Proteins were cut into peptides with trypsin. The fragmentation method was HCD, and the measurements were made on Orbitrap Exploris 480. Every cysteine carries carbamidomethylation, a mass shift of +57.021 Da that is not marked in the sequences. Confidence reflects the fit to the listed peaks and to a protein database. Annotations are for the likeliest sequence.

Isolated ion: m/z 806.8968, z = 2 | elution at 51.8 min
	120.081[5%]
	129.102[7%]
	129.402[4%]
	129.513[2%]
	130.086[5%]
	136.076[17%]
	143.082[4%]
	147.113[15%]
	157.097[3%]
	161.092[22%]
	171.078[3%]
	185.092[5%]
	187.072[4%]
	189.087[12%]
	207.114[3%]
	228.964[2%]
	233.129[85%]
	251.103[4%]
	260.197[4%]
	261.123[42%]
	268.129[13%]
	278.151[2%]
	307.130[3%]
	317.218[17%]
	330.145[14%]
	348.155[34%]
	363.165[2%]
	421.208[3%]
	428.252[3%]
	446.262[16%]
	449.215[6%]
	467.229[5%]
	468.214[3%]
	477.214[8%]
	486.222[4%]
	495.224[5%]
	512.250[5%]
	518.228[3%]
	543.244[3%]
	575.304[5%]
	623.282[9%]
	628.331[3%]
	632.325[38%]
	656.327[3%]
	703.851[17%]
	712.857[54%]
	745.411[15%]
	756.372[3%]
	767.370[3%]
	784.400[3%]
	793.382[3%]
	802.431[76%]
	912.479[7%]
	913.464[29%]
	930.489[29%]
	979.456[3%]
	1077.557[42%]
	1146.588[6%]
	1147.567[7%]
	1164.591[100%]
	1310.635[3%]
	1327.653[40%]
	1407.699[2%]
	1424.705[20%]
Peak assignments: 120.081 -> immonium F; 129.102 -> y1-H2O; 130.086 -> y1-NH3; 136.076 -> immonium Y; 147.113 -> y1; 157.097 -> int. SP-CO; 161.092 -> a2; 171.078 -> b2-H2O; 185.092 -> int. SP; 187.072 -> int. GE; 189.087 -> b2; 233.129 -> int. PY-CO; 251.103 -> int. YS; 260.197 -> y2; 261.123 -> int. PY; 268.129 -> b3-H2O; 317.218 -> y3; 330.145 -> int. SPY-H2O; 348.155 -> int. SPY; 363.165 -> int. SFQ; 428.252 -> y4-H2O; 446.262 -> y4; 495.224 -> int. PYSF; 518.228 -> b5-H2O; 575.304 -> y5; 623.282 -> int. PYSFQ; 632.325 -> y6; 703.851 -> y13-H2O^2; 712.857 -> y13^2; 745.411 -> y7; 756.372 -> y14^2; 802.431 -> y8; 912.479 -> y9-H2O; 913.464 -> y9-NH3; 930.489 -> y9; 1077.557 -> y10; 1146.588 -> y11-H2O; 1147.567 -> y11-NH3; 1164.591 -> y11; 1310.635 -> y12-NH3; 1327.653 -> y12; 1424.705 -> y13
Best match: TSPYSFQGLGEEGLK
How sure: almost certain, 99%
Other possibilities: none in contention
Modified residues: none
Calculated monoisotopic mass: 1611.7781 Da
Share of listed intensity explained: 91%
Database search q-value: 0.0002
Observed mass: 1611.779 Da
Residues whose order the peaks leave open: none